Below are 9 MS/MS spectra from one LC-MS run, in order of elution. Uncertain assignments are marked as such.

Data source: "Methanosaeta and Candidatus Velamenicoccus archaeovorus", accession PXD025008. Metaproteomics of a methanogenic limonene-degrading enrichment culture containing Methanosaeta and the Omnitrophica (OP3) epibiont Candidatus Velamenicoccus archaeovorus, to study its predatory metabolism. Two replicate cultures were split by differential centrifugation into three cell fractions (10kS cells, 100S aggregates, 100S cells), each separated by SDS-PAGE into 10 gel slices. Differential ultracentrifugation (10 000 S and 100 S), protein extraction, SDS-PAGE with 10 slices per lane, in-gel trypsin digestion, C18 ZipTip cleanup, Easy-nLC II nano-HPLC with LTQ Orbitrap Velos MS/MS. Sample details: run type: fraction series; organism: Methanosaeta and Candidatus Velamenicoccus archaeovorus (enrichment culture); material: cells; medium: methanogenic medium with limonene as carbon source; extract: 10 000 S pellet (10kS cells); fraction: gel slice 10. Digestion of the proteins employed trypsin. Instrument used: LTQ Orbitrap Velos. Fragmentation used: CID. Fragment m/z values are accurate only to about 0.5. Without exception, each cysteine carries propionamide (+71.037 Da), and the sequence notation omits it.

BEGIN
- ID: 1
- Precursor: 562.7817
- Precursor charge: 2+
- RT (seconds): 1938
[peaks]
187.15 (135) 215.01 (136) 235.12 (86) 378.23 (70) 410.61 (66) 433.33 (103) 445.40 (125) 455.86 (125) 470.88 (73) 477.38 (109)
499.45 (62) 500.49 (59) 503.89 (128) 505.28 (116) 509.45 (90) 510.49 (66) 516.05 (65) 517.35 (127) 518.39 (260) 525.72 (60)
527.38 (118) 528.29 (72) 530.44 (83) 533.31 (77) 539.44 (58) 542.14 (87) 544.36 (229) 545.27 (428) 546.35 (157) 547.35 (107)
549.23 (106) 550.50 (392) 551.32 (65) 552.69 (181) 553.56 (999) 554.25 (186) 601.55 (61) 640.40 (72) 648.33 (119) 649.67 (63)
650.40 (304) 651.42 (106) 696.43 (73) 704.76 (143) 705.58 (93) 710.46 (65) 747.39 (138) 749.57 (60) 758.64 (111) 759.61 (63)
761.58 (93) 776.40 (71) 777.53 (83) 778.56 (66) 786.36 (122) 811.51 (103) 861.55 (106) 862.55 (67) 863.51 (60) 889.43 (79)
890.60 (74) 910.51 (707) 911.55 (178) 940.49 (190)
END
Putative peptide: none found

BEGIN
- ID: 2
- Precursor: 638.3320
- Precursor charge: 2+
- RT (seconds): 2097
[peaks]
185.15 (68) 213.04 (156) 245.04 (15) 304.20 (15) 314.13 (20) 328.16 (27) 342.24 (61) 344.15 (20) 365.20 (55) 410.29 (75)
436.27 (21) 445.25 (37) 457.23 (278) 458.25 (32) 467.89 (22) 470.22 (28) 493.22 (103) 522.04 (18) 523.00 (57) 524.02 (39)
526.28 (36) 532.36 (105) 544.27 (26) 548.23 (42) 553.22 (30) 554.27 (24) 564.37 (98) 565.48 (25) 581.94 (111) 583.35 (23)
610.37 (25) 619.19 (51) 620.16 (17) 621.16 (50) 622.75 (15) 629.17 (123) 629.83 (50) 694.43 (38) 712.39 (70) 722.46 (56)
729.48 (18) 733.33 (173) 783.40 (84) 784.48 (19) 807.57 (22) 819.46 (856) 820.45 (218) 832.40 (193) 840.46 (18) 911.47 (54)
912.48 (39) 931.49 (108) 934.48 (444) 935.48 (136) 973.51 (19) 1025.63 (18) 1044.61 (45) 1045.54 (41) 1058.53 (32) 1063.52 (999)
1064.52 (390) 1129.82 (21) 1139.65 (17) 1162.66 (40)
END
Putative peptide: not identified

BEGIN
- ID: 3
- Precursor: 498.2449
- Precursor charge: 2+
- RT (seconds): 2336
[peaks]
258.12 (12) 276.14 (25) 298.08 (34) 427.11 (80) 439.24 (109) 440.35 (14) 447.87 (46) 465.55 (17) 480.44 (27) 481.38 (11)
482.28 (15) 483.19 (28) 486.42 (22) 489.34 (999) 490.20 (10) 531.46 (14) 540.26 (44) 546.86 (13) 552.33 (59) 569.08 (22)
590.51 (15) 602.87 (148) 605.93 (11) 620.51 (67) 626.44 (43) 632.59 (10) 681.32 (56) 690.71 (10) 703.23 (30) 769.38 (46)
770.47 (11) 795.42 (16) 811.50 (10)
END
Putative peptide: QWELYEK, very likely
Share of listed intensity explained: 70% | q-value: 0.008 | Stretches of unproven order: Q1-W2, E6-K7
Explained peaks:
276.14 y(2)
298.08 b(2)-NH3
427.11 b(3)-NH3
439.24 y(3)
440.35 y(3) 13C
489.34 prec-H2O++
540.26 b(4)-NH3
552.33 y(4)
681.32 y(5)
703.23 b(5)-NH3

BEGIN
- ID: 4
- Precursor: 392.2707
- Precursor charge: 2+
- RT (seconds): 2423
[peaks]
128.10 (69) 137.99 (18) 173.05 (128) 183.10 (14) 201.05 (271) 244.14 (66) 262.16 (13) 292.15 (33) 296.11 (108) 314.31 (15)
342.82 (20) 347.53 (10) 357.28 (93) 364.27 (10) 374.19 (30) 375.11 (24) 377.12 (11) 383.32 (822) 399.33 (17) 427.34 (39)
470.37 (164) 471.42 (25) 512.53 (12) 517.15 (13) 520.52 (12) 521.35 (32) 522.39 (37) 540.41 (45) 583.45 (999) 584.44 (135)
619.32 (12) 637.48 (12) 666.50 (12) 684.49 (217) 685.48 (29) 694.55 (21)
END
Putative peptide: VTLLLPK, very likely
Share of listed intensity explained: 90% | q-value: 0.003 | Stretches of unproven order: none
Explained peaks:
173.05 a(2)
201.05 b(2)
244.14 y(2)
292.15 y(5)++
296.11 b(3)-H2O
357.28 y(3)
383.32 prec-H2O++
427.34 b(4)
470.37 y(4)
471.42 y(4) 13C
522.39 b(5)-H2O
540.41 b(5)
583.45 y(5)
584.44 y(5) 13C
637.48 b(6)
684.49 y(6)
685.48 y(6) 13C

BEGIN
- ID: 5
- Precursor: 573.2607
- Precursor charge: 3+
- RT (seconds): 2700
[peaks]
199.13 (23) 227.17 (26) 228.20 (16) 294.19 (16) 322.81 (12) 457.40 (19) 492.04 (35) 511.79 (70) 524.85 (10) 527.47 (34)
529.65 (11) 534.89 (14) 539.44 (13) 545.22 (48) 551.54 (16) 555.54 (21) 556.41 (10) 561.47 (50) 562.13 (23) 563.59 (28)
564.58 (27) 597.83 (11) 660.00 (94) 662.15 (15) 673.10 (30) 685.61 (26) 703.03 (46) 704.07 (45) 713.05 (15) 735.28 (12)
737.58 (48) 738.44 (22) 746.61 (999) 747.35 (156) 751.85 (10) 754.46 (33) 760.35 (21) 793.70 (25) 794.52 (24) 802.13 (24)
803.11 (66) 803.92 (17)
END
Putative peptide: ILSSGSFSDDYHDFK, likely
Explained peaks:
199.13 a(2)
227.17 b(2)
545.22 b(6)
703.03 y(12)++
746.61 y(13)++
803.11 y(14)++

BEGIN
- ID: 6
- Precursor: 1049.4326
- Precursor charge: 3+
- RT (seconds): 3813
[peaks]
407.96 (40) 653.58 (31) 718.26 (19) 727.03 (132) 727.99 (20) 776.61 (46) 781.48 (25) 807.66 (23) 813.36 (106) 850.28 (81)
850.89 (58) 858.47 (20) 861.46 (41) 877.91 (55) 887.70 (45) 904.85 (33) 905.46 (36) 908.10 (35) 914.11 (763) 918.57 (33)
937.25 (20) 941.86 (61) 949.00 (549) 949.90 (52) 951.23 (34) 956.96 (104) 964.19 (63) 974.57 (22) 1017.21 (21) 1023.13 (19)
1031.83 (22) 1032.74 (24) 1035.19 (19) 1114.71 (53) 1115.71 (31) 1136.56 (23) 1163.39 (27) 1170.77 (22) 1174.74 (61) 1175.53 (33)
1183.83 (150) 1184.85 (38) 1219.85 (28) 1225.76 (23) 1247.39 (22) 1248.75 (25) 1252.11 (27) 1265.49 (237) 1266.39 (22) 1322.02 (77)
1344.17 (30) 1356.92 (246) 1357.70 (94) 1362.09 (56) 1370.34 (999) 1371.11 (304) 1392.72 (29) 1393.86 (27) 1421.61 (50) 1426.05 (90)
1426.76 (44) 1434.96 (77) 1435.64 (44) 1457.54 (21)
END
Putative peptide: unidentified

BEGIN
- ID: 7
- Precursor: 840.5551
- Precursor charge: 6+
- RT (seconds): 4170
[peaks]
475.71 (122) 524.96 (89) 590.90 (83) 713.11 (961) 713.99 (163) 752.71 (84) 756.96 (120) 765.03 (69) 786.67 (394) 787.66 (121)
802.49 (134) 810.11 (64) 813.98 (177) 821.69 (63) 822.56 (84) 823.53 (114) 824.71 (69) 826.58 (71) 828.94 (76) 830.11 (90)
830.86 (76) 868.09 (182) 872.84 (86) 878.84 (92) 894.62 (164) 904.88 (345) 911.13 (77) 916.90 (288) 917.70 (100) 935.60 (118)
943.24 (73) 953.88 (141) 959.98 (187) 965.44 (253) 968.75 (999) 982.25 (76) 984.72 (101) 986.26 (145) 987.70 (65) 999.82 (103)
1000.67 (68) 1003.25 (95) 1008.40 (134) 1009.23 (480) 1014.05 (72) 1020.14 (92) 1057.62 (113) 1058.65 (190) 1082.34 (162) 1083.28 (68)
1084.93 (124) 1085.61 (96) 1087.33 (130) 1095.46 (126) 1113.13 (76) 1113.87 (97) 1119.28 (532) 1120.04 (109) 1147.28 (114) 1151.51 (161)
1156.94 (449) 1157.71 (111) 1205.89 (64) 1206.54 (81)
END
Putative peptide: not identified

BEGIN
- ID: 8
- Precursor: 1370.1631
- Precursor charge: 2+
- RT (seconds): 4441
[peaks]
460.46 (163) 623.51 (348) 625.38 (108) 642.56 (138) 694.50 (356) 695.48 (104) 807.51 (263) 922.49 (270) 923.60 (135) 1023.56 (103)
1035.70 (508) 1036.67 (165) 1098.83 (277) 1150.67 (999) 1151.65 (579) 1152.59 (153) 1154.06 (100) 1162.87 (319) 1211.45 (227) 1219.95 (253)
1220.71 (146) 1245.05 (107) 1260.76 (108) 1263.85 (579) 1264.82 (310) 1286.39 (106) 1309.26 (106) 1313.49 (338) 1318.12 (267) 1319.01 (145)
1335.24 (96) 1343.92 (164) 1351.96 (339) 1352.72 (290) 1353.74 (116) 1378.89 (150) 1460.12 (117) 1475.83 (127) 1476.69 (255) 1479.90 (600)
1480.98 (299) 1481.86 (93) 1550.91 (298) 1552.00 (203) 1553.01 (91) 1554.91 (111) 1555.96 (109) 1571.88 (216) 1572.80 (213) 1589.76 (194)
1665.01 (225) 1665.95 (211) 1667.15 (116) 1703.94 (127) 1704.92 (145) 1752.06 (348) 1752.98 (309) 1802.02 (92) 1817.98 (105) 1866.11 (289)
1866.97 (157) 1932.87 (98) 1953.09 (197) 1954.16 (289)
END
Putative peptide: no confident match

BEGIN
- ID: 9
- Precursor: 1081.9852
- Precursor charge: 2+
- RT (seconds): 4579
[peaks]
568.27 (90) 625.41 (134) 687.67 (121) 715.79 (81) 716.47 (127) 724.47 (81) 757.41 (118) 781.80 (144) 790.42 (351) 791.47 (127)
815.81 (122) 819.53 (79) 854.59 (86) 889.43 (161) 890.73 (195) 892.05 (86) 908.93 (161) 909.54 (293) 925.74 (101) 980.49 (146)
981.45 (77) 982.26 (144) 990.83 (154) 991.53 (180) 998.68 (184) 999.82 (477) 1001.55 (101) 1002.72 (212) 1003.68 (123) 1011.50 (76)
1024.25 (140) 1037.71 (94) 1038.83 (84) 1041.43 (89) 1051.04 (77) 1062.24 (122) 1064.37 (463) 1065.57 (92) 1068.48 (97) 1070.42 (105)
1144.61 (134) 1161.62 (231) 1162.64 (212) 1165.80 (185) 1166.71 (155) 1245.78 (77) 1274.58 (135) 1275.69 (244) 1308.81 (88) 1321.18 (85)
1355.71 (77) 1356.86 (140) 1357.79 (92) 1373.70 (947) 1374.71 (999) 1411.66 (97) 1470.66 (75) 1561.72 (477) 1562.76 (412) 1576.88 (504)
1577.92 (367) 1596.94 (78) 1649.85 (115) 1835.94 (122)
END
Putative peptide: EPNGGINANMYLVGMSWYF, very likely
Share of listed intensity explained: 47% | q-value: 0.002 | Stretches of unproven order: E1-I6, N7-M10, G14-M15, S16-F19
Explained peaks:
568.27 b(6)
790.42 y(6)
791.47 y(6) 13C
889.43 y(7)
980.49 b(10)-H2O
998.68 b(10)
1002.72 y(8)
1003.68 y(8) 13C
1144.61 b(11)-NH3
1161.62 b(11)
1162.64 b(11) 13C
1165.80 y(9)
1166.71 y(9) 13C
1274.58 b(12)
1355.71 b(13)-H2O
1356.86 b(13)-NH3
1357.79 b(13)-NH3 13C
1373.70 b(13)
1374.71 b(13) 13C
1561.72 b(15)
1562.76 b(15) 13C